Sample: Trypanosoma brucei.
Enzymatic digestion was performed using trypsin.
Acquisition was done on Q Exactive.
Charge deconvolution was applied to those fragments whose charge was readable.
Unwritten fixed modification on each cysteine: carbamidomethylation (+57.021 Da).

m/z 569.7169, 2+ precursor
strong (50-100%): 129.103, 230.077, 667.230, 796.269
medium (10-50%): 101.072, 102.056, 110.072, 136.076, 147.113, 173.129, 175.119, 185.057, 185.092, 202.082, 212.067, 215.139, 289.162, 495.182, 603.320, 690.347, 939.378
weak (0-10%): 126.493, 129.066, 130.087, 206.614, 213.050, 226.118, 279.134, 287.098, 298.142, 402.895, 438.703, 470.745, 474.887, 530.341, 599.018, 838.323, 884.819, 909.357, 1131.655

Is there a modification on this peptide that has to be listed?
Yes, modified as follows: deamidation on N6.

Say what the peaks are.
175.119 y1 +R, 495.182 y3 +CC, 667.230 y5 +GN(+0.98), 796.269 y6 +E, 909.357 y7 +L, 230.077 b2 +DN, 212.067 b2-H2O, 213.050 b2-NH3, 202.082 a2, 102.056 imm. E

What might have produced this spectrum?
1) DNLEGN(+0.98)CCR, very high

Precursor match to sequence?
A theoretical m/z of 569.7162 puts the error at +1.2 ppm.

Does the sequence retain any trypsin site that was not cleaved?
The peptide contains none.

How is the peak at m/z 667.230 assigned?
m/z 667.230 is y5: the last 5 residues (GNCCR), charge 1+.

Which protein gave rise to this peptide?
Flagellum targeting protein kharon1 (Tb10.6k15.1500, Q38A80), residues 138 to 146.